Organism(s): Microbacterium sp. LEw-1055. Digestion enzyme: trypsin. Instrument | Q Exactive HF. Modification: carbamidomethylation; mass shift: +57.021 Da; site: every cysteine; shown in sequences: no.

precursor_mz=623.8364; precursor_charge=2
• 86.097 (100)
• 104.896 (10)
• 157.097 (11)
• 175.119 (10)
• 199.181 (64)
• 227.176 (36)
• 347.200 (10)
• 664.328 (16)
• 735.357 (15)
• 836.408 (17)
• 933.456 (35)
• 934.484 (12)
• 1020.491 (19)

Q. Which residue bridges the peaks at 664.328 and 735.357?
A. The gap is 71.029, which matches alanine (A), residue mass 71.037.

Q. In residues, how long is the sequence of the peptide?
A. Its length is 12 residues.

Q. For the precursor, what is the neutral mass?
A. 1245.658 Da, from (m/z − 1.00728) × 2.

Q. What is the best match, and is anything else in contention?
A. LLSPTATSEATR (almost certain)

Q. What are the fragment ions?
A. Imm-L/I (86.097); y1 (175.119); a2 (199.181); b2 (227.176); y3 (347.200); y6 (664.328); y7 (735.357); y8 (836.408); y9 (933.456); y10 (1020.491)

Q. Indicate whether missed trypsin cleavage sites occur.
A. It has none.

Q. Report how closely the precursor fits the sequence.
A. Theoretical m/z = 623.8355, thus error = +1.4 ppm.

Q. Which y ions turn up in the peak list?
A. y1, y3, y6, y7, y8, y9 and y10.